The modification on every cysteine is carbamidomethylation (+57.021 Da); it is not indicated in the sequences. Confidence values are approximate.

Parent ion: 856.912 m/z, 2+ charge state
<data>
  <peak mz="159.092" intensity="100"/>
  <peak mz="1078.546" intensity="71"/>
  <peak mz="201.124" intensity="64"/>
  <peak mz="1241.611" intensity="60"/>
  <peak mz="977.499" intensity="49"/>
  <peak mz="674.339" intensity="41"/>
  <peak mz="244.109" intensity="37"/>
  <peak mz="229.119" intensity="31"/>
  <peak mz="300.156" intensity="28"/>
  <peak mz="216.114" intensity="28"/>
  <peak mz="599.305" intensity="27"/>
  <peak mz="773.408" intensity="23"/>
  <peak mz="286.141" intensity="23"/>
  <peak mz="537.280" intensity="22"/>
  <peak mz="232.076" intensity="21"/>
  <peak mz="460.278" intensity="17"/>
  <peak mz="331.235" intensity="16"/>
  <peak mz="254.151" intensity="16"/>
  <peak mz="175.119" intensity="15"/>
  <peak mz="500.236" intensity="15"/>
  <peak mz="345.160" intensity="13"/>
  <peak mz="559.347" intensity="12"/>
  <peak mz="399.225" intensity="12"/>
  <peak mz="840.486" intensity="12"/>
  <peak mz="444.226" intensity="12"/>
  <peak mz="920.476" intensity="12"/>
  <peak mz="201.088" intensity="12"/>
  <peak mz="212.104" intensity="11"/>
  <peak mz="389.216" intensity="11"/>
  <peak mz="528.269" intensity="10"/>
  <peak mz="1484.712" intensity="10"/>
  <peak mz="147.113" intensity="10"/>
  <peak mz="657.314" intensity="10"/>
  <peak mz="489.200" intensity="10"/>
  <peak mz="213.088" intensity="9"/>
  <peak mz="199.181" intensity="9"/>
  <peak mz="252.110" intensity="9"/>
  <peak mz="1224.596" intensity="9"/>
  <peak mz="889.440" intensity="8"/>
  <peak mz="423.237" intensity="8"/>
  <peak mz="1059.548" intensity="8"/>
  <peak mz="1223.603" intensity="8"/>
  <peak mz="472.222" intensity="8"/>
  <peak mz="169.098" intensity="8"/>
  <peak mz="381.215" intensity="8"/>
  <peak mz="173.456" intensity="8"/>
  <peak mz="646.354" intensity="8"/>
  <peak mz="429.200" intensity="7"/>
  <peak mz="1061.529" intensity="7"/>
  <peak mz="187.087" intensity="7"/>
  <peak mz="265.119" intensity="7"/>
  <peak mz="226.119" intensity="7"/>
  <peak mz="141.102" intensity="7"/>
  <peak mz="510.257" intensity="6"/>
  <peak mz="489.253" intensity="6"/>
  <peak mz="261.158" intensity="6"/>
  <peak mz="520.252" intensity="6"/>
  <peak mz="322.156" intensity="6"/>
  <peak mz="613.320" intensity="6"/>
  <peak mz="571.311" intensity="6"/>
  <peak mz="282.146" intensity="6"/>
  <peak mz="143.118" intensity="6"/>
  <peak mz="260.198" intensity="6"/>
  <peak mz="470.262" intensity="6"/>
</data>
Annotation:
- 175.12: y1
- 423.24: y3
- 537.28: y4
- 674.34: y5
- 773.41: y6
- 920.48: y7
- 977.50: y8
- 489.25: y8++
- 1078.55: y9
- 1241.61: y10
- 1484.71: y12
- 229.12: b2
- 286.14: b3
- 472.22: b4
- 520.25: y4-NH3
- 657.31: y5-NH3
- 1061.53: y9-NH3
- 1223.60: y10-H2O
- 201.12: a2
- 444.23: a4
- 216.11: int. GW-CO
- 244.11: int. GW
- 252.11: int. HN
- 265.12: int. YT
- 159.09: imm. W
- 1224.60: y10-H2O isotope
Interpretation: DIGWYTGFVHNTFR (99%)
Modifications: none
Calculated monoisotopic mass: 1711.8107 Da
Explained intensity: 63%
Protein match: Autotransporter beta-domain protein (HMPREF0397_0697, D5RBW2)
Position in protein: 1978-1991
Protein's organism: Fusobacterium nucleatum
Residues whose order the peaks leave open: D1-I2, T12-F13

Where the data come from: Species sampled: Fusobacterium nucleatum subsp. nucleatum ATCC 23726. Experimental condition: strain: ATCC 23726; material: cells; genome: NZ_CP028109.1. Enzyme used for proteolysis: trypsin. The fragmentation method was HCD, and the measurements were made on Orbitrap Fusion.